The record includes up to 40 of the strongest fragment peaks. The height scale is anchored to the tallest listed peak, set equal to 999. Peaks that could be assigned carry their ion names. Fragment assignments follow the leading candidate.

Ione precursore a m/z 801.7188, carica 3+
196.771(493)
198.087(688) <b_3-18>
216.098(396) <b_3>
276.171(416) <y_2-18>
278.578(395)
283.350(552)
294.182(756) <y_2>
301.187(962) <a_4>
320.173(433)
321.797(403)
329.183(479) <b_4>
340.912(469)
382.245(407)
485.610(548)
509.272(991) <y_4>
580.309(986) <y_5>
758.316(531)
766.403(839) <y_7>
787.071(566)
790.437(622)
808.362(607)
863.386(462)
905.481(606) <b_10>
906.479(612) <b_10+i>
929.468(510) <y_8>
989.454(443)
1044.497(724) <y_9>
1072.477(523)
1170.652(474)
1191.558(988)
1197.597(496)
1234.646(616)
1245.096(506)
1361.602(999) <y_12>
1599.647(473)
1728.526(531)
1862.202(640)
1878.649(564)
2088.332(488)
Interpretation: GTGLVHTAPAHGMEDYSVASQFK
Probability: 90%
Mods: none; Mass error: +0.9 ppm; Share of listed intensity explained: 43%; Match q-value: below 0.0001; Source protein: Isoleucine--tRNA ligase, mitochondrial (iars2, A0A8C4GS66); Neutral mass: 2402.135 Da

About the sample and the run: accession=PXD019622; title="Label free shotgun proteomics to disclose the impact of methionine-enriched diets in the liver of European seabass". Sample origin: Dicentrarchus labrax. Experimental condition: material: liver; time: 85 days of feeding. Digestion enzyme: trypsin. Analysis was carried out on Q Exactive.